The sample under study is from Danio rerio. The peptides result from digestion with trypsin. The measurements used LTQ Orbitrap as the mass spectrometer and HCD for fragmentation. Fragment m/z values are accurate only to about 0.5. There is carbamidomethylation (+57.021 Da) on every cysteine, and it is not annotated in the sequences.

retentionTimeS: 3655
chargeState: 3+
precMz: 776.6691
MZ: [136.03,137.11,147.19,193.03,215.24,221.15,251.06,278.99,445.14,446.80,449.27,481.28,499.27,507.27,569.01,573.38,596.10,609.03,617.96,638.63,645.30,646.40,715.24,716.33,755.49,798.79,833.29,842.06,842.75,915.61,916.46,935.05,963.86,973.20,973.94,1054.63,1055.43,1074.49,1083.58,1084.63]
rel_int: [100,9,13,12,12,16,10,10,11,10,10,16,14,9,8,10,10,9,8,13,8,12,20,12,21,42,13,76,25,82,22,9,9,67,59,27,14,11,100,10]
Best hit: YGYDFSSCRPTVEGEVSSCK (90%)
Elemental formula: C98H146N26O36S2; Calculated mass: 2326.9834 Da; Matched intensity: 52%; Cleavages seen: 8 of 19; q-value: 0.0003; Protein match: Solute carrier family 12 member 2 (slc12a2, A0A0G2KTI4); Precursor neutral mass: 2326.985 Da; Residues whose order the peaks leave open: Y1-G2, S7-R9, P10-V16, S17-C19
Annotation: 136.03 [immonium Y] | 915.61 [y16++] | 842.06 [y15++] | 973.20 [y17++] | 798.79 [y14++] | 1054.63 [y18++] | 715.24 [b6-H2O+] | 221.15 [b2+] | 481.28 [y4+] | 499.27 [b4+] | 147.19 [y1+] | 646.40 [b5+] | 569.01 [b9++]